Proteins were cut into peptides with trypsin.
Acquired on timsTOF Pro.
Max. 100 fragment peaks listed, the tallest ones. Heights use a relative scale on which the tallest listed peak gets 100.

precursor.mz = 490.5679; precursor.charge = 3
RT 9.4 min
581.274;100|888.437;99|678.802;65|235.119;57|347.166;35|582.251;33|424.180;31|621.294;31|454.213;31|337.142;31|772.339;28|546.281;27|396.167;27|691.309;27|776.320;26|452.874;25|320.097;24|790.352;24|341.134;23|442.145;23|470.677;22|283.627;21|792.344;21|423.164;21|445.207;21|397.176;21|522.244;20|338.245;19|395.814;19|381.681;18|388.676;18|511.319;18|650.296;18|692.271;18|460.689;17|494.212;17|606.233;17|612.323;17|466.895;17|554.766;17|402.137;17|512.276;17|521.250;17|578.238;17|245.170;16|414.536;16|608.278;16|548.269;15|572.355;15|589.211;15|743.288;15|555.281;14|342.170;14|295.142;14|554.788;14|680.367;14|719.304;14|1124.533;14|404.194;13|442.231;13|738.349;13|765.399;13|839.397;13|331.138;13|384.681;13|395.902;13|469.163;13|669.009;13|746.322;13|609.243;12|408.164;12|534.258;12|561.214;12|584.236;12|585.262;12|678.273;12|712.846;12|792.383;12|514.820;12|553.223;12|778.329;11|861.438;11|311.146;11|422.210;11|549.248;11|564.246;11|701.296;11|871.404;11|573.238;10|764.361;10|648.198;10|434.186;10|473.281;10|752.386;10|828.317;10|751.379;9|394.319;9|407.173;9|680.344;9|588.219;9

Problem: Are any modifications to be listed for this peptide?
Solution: Nope.

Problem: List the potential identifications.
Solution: IDDHTHAVPHGDR
P(correct): 0.99
Next best: none found

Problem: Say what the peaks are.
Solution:
  347.166 y3
  581.274 y5
  680.344 y6
  751.379 y7
  888.437 y8
  621.294 y11++
  678.802 y12++
  582.251 b5
  719.304 b6
  790.352 b7
  445.207 b8++
  554.766 y10-H2O++
  564.246 b5-H2O
  701.296 b6-H2O
  772.339 b7-H2O
  871.404 b8-H2O
  691.309 a6
  469.163 int(DDHT)

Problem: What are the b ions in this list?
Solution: b5, b6, b7 and b8.

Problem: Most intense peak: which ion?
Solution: m/z 581.274 represents y5, namely the last 5 residues (PHGDR), charge 1+.